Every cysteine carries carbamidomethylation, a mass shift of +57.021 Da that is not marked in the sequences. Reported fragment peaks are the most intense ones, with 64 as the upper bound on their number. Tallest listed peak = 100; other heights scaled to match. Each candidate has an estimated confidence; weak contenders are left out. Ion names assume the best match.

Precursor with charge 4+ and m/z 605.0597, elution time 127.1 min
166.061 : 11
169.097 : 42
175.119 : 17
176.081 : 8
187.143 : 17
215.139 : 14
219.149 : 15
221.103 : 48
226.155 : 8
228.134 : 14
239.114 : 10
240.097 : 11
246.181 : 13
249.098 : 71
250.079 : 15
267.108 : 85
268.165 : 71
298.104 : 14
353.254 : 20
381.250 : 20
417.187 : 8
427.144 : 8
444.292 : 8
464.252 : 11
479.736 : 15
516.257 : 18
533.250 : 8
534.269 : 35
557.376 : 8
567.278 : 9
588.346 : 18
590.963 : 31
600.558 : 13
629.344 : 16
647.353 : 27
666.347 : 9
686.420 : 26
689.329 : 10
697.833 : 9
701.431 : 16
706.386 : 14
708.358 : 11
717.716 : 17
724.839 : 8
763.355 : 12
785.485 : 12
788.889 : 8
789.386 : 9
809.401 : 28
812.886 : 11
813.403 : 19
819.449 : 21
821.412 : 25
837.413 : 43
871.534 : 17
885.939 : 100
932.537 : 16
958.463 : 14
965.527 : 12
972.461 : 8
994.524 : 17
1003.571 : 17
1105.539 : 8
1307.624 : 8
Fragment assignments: 169.097 (internal PA), 226.155 (internal PK), 239.114 (a2), 246.181 (y2), 249.098 (b2-H2O), 267.108 (b2), 268.165 (internal PAV), 381.250 (internal PAVI), 417.187 (b4-H2O), 464.252 (y4), 479.736 (y8^2+), 516.257 (b5-H2O), 534.269 (b5), 567.278 (internal PPKED), 590.963 (y15^3+), 600.558 (p-H2O^4+), 629.344 (b6-H2O), 647.353 (b6), 666.347 (internal PPKEDV), 706.386 (y6), 717.716 (y19^3+), 724.839 (y12^2+), 788.889 (y13^2+), 789.386 (y13^2+ M+1), 821.412 (y7), 837.413 (y14^2+), 885.939 (y15^2+), 958.463 (y8), 1105.539 (y9)
Best candidate: EHPAVIPPKEDVFHDLESMVK - very strong
PTMs: none
Elemental formula: C109H169N27O33S
Calculated monoisotopic mass: 2416.2097 Da
Precursor mass error: +0.0 ppm
Matched intensity: 59%
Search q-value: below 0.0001
Protein: NADH-quinone oxidoreductase subunit C/D 2 (nuoC2, O67335)
Protein positions: 483-503
Observed mass: 2416.210 Da

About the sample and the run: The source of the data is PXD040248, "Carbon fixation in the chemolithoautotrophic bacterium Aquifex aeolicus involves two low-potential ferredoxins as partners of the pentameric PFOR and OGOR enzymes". Organism of origin: Aquifex aeolicus. The proteins were cleaved with trypsin. Spectra from Q Exactive, fragmentation method HCD.